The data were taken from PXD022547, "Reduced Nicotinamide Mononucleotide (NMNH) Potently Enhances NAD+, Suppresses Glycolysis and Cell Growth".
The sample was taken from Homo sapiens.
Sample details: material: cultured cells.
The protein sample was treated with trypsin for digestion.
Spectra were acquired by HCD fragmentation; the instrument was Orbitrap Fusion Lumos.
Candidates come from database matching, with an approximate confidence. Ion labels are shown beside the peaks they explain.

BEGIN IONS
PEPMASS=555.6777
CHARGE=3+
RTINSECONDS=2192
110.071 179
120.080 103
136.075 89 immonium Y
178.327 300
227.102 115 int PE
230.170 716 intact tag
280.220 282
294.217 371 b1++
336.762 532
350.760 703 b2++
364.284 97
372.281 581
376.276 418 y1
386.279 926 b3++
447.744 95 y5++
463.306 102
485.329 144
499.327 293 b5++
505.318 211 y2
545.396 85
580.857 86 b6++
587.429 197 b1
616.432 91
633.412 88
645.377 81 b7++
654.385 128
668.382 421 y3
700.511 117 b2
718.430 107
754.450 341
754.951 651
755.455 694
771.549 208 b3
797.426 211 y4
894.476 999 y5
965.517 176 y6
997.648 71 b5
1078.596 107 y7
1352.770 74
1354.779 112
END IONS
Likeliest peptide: (+229.16)-K(+229.16)LAPEYEK(+229.16) (0.99)
Modified residues: a TMT 6/10/11-plex tag on the N-terminus, a TMT 6/10/11-plex tag on K1 and a TMT 6/10/11-plex tag on K8; Monoisotopic mass: 1664.0117 Da; Precursor error: -0.3 ppm; Bond coverage: 7 of 7; Protein match: Protein disulfide-isomerase A4 (PDIA4, P13667); Residues whose order the peaks leave open: none